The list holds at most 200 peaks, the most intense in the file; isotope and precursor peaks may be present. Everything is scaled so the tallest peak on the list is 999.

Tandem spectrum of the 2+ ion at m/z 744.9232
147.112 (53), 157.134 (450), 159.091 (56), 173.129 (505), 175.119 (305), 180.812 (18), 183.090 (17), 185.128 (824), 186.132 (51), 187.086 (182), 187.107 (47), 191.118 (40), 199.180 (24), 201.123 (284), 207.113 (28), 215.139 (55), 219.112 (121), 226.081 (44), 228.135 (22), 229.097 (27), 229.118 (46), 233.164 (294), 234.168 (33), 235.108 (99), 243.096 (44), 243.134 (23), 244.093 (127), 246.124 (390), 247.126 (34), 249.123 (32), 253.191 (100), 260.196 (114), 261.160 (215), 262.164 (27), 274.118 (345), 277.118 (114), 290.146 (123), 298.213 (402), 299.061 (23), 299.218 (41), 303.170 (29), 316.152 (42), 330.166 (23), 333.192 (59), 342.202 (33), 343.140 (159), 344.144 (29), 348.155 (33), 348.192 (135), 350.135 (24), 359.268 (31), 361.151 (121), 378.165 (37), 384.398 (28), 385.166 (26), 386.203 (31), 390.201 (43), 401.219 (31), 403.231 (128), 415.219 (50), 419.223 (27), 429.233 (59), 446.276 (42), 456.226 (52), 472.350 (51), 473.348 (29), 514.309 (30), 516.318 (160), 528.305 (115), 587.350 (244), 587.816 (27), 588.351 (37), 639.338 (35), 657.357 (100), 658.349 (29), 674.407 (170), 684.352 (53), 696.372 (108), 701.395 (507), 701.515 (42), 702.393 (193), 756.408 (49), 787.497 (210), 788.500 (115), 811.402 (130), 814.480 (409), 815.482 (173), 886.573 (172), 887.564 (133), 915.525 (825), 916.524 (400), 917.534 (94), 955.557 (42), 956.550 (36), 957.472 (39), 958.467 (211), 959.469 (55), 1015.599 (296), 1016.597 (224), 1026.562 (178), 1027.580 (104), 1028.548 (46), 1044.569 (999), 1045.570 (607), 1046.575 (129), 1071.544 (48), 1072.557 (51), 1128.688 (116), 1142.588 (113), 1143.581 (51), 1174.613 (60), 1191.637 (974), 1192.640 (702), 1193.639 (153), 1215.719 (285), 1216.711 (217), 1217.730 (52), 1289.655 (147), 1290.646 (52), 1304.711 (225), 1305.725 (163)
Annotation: [(157.134, "a2"), (175.119, "y1"), (185.128, "b2"), (186.132, "b2 13C"), (201.123, "internal-ID-28"), (215.139, "internal-TL"), (228.135, "internal-LN"), (229.118, "internal-ID"), (233.164, "internal-LF-28"), (234.168, "internal-LF-28 13C"), (249.123, "internal-FE-28"), (261.160, "internal-LF"), (262.164, "internal-LF 13C"), (277.118, "internal-FE"), (290.146, "y2"), (298.213, "b3"), (299.218, "b3 13C"), (342.202, "internal-LID"), (378.165, "internal-FET"), (386.203, "y3-17"), (390.201, "internal-LFE"), (403.231, "y3"), (516.318, "y4"), (587.350, "y5"), (588.351, "y5 13C"), (657.357, "b6-18"), (701.395, "y6"), (702.393, "y6 13C"), (814.480, "y7"), (815.482, "y7 13C"), (915.525, "y8"), (916.524, "y8 13C"), (917.534, "y8 13C2"), (1026.562, "y9-18"), (1044.569, "y9"), (1045.570, "y9 13C"), (1046.575, "y9 13C2"), (1174.613, "y10-17"), (1191.637, "y10"), (1192.640, "y10 13C"), (1193.639, "y10 13C2"), (1304.711, "y11"), (1305.725, "y11 13C")]
Likeliest peptide: ALLFETLNALIDR
Estimated confidence: confident
Modified residues: none
Monoisotopic mass: 1487.8348 Da
Bond coverage: 11 of 12
Order not shown by the fragments: A1-L2

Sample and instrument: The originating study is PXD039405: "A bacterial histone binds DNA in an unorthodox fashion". Recorded for this sample: organism: Bdellovibrio bacteriovorus; material: cells; extract: whole cell extract; method: Q Exactive, HCD, 120 min gradient. Proteins were proteolysed with trypsin. Dissociation method: HCD.